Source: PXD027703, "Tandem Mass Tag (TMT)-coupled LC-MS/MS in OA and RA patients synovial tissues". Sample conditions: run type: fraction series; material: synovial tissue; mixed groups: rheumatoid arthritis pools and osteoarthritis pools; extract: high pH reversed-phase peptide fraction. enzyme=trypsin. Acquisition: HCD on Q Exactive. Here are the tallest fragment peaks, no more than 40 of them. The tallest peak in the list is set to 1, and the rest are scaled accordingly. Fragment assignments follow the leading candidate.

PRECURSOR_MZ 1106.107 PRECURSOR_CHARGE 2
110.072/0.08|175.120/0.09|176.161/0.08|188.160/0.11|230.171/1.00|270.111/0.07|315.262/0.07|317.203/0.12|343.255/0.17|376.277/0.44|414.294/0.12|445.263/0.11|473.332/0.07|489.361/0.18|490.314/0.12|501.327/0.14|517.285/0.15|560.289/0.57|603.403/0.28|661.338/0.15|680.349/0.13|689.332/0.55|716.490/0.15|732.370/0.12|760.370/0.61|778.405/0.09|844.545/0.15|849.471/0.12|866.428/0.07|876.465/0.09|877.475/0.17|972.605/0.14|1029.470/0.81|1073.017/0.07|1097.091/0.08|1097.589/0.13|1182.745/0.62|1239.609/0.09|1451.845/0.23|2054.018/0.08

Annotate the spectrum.
cleaved tag 230.171
internal PGD 270.111
b1 317.203
y1 376.277
b2 445.263
y2 489.361
b3 560.289
y3 603.403
a4 661.338
b4 689.332
y4 716.490
a5 732.370
b5 760.370
y5 844.545
y6 972.605
b8 1029.470
parent-NH3++ 1097.589
y8 1182.745
b10 1239.609
y11 1451.845

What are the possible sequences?
(tmt)-SQDEAPGDPIQQLNLK(tmt), probability 0.99

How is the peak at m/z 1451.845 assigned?
That peak, m/z 1451.845, is y11: the last 11 residues (PGDPIQQLNLK), charge 1+.

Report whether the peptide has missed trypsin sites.
It has none.

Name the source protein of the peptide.
Fermitin family homolog 3 (FERMT3, Q86UX7), residues 390 to 405.